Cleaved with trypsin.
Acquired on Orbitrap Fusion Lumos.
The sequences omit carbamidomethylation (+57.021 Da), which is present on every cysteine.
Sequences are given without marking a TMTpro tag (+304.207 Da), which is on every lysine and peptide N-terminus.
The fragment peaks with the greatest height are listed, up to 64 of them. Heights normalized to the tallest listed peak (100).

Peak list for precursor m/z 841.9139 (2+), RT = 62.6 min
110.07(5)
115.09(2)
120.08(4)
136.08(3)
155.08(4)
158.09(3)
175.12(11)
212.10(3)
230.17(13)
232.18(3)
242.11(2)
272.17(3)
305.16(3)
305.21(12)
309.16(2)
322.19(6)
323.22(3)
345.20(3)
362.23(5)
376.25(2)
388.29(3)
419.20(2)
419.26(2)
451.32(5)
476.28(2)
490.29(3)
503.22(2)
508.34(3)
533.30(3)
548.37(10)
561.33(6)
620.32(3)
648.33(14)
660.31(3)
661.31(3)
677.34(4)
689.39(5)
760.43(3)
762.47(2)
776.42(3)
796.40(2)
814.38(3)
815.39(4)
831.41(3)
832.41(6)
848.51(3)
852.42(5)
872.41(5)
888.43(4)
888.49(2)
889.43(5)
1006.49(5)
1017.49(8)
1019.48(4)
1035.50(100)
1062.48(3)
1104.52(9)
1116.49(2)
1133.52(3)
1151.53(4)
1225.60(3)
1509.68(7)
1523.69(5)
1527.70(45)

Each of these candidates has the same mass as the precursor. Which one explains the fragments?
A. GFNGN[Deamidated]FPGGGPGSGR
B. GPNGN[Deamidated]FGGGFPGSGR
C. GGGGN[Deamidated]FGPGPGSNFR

C
Per candidate, the matched b and y ions number 4 for A, 6 for B and 13 for C.

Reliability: firm
Identified fragments: y1 at 175.12; y2 at 322.19; y6 at 677.34; y8 at 831.41; y9 at 888.43; y10 at 1035.50; b1 at 362.23; b2 at 419.26; b3 at 476.28; b4 at 533.30; b5 at 648.33; b7 at 852.42; b9 at 1006.49; y1-17 at 158.09; y2-17 at 305.16; y3-17 at 419.20; y6-17 at 660.31; y8-17 at 814.38; y10-18 at 1017.49; int(GP) at 155.08; int(GPG) at 212.10; int(PGS) at 242.11; int(GPGP) at 309.16; int(PGSNF) at 503.22; imm. F at 120.08; cleaved tag at 305.21